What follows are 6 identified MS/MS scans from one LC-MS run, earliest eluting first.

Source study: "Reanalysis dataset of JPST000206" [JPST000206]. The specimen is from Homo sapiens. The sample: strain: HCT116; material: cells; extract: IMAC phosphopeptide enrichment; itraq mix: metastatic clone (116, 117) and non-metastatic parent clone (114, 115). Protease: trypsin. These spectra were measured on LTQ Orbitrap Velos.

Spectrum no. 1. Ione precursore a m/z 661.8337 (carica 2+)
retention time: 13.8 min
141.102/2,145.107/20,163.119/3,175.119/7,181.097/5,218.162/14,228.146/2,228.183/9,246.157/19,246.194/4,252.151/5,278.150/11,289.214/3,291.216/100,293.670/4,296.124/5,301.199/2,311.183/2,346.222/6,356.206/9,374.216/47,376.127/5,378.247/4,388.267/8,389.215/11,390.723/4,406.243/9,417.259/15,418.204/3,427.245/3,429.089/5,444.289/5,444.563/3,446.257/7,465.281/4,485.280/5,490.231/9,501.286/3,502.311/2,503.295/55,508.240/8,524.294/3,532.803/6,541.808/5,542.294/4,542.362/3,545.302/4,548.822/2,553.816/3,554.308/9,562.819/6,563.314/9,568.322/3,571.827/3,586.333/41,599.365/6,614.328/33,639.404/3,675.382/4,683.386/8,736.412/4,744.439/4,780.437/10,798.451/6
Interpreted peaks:
- y1, 291.216
- y3, 503.295
- b2, 374.216
- y4-H3PO4, 586.333
- b1, 246.157
- a3, 417.259
- a1, 218.162
- y2-NH3, 389.215
- y6-H3PO4, 780.437
- y2, 406.243
- b2-H2O, 356.206
- y5-H3PO4, 683.386
- a2, 346.222
- y3-H2O, 485.280
- int. PPT[Phospho], 376.127
- y6-H3PO4^2, 390.723
- y4-H3PO4^2, 293.670
- b3-H2O, 427.245
- b4-H2O, 524.294
What it could be:
1. [iTRAQ4plex]-TQAPPT[Phospho]PDK[iTRAQ4plex] - 0.99
Elemental formula: C49[13C]6H92N13[15N]2O20P
Precursor error: +0.4 ppm
Intensity explained: 58%
Source protein: Solute carrier family 12 member 7 (SLC12A7, Q9Y666)
Location: 968-976
Order not shown by the fragments: A3-T6

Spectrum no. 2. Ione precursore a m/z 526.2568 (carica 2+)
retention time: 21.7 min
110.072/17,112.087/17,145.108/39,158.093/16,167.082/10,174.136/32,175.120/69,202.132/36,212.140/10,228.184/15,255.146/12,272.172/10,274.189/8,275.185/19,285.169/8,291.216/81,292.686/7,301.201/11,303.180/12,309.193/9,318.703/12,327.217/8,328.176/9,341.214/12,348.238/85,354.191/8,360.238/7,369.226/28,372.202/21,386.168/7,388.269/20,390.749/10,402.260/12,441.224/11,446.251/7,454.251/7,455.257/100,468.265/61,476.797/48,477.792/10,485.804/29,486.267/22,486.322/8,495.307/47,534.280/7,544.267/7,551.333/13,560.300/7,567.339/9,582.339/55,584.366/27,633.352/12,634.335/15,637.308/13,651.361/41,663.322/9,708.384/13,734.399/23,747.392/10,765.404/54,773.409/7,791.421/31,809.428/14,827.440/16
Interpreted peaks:
- y2, 348.238
- y1, 291.216
- y4, 582.339
- y3, 495.307
- y5-H3PO4, 651.361
- b1, 202.132
- a1, 174.136
- b3-H3PO4, 372.202
- a2, 275.185
- b2, 303.180
- b6-H3PO4, 663.322
- b2-H2O, 285.169
- y1-NH3, 274.189
What it could be:
1. [iTRAQ4plex]-GTS[Phospho]SFGK[iTRAQ4plex] - 0.85
2. [iTRAQ4plex]-GTSS[Phospho]FGK[iTRAQ4plex] - 0.05
These differ only in where the modification sits.
Elemental formula: C37[13C]6H71N10[15N]2O16P
Precursor error: -0.0 ppm
Intensity explained: 32%
Source protein: Large ribosomal subunit protein eL37 (RPL37, P61927)
Location: 4-10
Order not shown by the fragments: none

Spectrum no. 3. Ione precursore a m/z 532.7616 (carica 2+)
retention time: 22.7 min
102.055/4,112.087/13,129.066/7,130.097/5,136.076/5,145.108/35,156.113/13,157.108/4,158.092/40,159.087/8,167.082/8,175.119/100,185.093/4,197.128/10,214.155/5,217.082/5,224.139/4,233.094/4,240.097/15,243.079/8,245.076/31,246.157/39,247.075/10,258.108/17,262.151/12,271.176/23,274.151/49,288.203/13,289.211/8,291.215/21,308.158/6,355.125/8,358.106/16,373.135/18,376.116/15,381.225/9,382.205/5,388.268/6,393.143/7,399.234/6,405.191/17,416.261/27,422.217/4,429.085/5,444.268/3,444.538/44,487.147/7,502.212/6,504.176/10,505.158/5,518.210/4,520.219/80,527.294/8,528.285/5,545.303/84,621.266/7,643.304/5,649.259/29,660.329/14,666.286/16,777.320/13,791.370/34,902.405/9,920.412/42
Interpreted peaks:
- y1, 175.119
- y4, 545.303
- b3, 520.219
- b1, 274.151
- y1-NH3, 158.092
- a1, 246.157
- intact tag, 145.108
- y6, 791.370
- int. DE, 245.076
- b4, 649.259
- y3, 416.261
- y2-NH3, 271.176
- int. DEQ, 373.135
- b2, 405.191
- int. EQ, 258.108
- int. MDE-H2O, 358.106
- int. MDE, 376.116
- int. EQ-H2O, 240.097
- y5, 660.329
- y2, 288.203
- b5, 777.320
- immonium R-NH3, 112.087
- int. MD, 247.075
- int. MDEQ, 504.176
- int. DEQ-H2O, 355.125
- y4-H2O, 527.294
- a4, 621.266
- y3-NH3, 399.234
- b3-H2O, 502.212
- y5-NH3, 643.304
- int. DE-CO, 217.082
- y1-H2O, 157.108
- immonium E, 102.055
What it could be:
1. [iTRAQ4plex]-EMDEQIR - 0.99
Elemental formula: C40[13C]3H73N12[15N]O16S
Precursor error: -0.3 ppm
Intensity explained: 73%
Order not shown by the fragments: none

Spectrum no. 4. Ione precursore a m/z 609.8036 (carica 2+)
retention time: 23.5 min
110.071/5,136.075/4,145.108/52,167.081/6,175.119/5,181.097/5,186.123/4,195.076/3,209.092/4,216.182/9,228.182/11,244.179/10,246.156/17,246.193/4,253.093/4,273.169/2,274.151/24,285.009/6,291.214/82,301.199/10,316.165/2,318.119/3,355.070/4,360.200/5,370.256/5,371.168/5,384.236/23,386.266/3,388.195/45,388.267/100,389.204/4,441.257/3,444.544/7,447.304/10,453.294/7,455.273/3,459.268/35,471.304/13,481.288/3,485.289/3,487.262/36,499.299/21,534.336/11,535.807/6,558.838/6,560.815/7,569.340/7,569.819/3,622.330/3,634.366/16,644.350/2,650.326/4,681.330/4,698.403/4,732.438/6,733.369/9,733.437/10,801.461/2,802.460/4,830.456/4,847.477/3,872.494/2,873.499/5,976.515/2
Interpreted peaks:
- y2, 388.267
- y1, 291.214
- intact tag, 145.108
- b2, 388.195
- b3, 487.262
- a3, 459.268
- b1, 274.151
- a1, 246.156
- y4-H3PO4, 634.366
- y3-H3PO4, 471.304
- y5-H3PO4, 733.437
- b5-H3PO4, 733.369
- precursor-H3PO4^2, 560.815
- y2-H2O, 370.256
- b2-NH3, 371.168
- a2, 360.200
- b4, 650.326
- immonium Y, 136.075
- a4, 622.330
- y6-H3PO4, 847.477
What it could be:
1. [iTRAQ4plex]-ENVYT[Phospho]PK[iTRAQ4plex] - 0.99
Elemental formula: C46[13C]6H84N11[15N]2O18P
Precursor error: -0.9 ppm
Intensity explained: 65%
Source protein: Maternal embryonic leucine zipper kinase (MELK, Q14680)
Location: 424-430
Order not shown by the fragments: none

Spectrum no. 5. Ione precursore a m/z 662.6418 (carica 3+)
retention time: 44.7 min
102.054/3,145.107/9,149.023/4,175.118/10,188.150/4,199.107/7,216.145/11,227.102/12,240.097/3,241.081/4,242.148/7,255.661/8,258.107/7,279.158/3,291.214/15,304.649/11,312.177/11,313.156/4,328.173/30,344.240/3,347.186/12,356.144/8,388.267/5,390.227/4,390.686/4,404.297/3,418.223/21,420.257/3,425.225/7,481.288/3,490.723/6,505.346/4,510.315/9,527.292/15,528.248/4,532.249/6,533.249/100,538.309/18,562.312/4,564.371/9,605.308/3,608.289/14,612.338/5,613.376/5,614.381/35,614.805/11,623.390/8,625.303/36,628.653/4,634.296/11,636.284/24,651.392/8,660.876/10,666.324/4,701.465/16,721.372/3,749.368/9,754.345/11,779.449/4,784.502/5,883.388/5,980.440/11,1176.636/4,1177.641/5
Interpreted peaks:
- y5, 625.303
- b3-H3PO4, 328.173
- b5, 636.284
- b5-H3PO4, 538.309
- a5, 608.289
- y8, 980.440
- y2, 312.177
- y6, 754.345
- y1, 175.118
- intact tag, 145.107
- b6, 749.368
- b6-H3PO4, 651.392
- int. EPE, 356.144
- b4-H3PO4, 425.225
- y8^2, 490.723
- y7, 883.388
- b7-H3PO4, 779.449
- y4, 528.248
- y5^2, 313.156
- a6, 721.372
- immonium E, 102.054
What it could be:
1. [iTRAQ4plex]-GGS[Phospho]PIIQEPEEPSEHR - 0.99
Elemental formula: C78[13C]3H129N23[15N]O32P
Precursor error: +1.1 ppm
Intensity explained: 35%
Source protein: Ankyrin-2 (ANK2, Q01484)
Location: 3821-3836
Order not shown by the fragments: G1-I5, Q7-E8, S13-E14

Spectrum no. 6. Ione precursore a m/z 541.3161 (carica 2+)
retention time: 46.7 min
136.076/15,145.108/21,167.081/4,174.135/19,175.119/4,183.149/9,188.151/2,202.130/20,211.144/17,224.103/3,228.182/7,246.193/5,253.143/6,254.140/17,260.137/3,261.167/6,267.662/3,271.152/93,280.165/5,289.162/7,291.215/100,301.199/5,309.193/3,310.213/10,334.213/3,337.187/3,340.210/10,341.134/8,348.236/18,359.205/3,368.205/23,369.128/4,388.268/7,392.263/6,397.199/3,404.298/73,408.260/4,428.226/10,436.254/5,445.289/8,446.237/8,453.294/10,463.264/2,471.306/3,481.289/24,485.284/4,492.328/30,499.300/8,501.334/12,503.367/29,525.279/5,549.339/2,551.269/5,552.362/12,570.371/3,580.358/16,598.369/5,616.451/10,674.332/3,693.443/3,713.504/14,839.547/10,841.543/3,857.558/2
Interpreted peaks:
- y1, 291.215
- b2-H3PO4, 271.152
- y2, 404.298
- precursor-H3PO4^2, 492.328
- y3, 503.367
- b4-H3PO4, 481.289
- b3-H3PO4, 368.205
- intact tag, 145.108
- b1, 202.130
- a1, 174.135
- int. PL, 211.144
- b5-H3PO4, 580.358
- y5, 713.504
- int. PLV, 310.213
- y4, 616.451
- int. PL-CO, 183.149
- a2, 341.134
- b2, 369.128
- b6-H3PO4, 693.443
What it could be:
1. [iTRAQ4plex]-GS[Phospho]PLVLK[iTRAQ4plex] - 0.99
Elemental formula: C41[13C]6H85N10[15N]2O14P
Precursor error: -1.0 ppm
Intensity explained: 66%
Source protein: Ankyrin repeat domain-containing protein 11 (ANKRD11, Q6UB99)
Location: 504-510
Order not shown by the fragments: none